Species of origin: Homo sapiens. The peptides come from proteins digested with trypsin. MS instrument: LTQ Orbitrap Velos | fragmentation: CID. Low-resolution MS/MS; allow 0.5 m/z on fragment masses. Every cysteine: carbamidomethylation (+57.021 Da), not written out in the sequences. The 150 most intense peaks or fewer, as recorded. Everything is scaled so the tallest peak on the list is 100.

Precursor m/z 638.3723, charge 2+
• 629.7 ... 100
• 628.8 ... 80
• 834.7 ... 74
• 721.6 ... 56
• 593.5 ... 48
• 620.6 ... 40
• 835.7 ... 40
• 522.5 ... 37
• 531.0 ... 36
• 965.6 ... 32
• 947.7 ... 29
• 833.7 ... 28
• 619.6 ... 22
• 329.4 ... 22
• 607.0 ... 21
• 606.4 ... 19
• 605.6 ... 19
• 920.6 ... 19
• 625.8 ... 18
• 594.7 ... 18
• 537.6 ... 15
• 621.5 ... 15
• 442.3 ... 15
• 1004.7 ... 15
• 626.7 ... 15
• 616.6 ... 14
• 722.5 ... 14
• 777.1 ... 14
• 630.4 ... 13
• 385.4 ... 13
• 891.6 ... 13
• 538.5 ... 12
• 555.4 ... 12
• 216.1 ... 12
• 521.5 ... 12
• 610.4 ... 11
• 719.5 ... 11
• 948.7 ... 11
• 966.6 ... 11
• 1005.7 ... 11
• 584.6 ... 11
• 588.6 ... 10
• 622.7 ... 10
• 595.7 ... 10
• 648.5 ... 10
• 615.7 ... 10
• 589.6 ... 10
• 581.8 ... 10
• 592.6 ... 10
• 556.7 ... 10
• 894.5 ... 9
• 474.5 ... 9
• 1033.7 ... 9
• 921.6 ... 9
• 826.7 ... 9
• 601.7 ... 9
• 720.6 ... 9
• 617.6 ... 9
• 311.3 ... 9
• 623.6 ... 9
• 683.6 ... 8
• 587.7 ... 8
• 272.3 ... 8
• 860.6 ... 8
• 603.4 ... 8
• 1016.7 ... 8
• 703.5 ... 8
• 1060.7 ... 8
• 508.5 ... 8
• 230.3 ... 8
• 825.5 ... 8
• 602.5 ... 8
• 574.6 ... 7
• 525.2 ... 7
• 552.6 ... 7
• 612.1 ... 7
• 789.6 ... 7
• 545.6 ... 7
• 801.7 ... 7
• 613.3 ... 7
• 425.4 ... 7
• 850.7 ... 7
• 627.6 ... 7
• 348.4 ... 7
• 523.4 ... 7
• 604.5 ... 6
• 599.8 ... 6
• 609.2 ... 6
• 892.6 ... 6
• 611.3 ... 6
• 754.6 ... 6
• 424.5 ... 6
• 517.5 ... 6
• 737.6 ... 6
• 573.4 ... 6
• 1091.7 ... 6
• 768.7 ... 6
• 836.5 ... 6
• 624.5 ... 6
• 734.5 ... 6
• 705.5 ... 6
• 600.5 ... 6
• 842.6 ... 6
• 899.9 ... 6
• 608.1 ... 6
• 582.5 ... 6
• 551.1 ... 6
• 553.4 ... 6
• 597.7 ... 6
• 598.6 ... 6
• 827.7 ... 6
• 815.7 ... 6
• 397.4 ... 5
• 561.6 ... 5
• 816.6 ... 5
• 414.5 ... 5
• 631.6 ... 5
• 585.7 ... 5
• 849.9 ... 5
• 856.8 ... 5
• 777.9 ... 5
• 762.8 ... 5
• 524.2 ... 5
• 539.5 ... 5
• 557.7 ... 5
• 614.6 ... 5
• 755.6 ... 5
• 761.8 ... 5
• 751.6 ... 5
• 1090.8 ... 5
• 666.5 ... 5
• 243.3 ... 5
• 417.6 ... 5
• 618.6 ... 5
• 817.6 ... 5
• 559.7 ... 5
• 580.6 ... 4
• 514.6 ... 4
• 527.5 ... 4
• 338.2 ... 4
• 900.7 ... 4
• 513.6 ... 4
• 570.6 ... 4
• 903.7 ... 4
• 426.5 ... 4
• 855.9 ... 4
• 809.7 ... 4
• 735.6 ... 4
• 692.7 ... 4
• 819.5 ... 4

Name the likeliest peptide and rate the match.
TNLLLQAHLSR(+10.01) (confidence 99%)

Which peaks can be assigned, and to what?
272.3 is y2 +SR(+10.01), 385.4 is y3 +L, 522.5 is y4 +H, 593.5 is y5 +A, 721.6 is y6 +Q, 834.7 is y7 +L, 947.7 is y8 +L, 474.5 is y8^2, 531.0 is y9^2 +L, 216.1 is b2 +TN, 329.4 is b3 +L, 442.3 is b4 +L, 555.4 is b5 +L, 683.6 is b6 +Q, 754.6 is b7 +A, 891.6 is b8 +H, 1004.7 is b9 +L, 1091.7 is b10 +S, 703.5 is y6-18, 311.3 is b3-18, 424.5 is b4-18, 425.4 is b4-17, 666.5 is b6-17, 737.6 is b7-17, 414.5 is a4, 629.7 is p-18^2, 523.4 is y4 iso1, 594.7 is y5 iso1, 722.5 is y6 iso1, 835.7 is y7 iso1, 892.6 is b8 iso1, 948.7 is y8 iso1, 1005.7 is b9 iso1

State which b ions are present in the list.
b2, b3, b4, b5, b6, b7, b8, b9 and b10.

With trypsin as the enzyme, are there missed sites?
The peptide contains none.

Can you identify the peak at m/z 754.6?
m/z 754.6 is due to b7, that is, the first 7 residues (TNLLLQA), charge 1+.

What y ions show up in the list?
y2, y3, y4, y5, y6, y7, y8 and y9.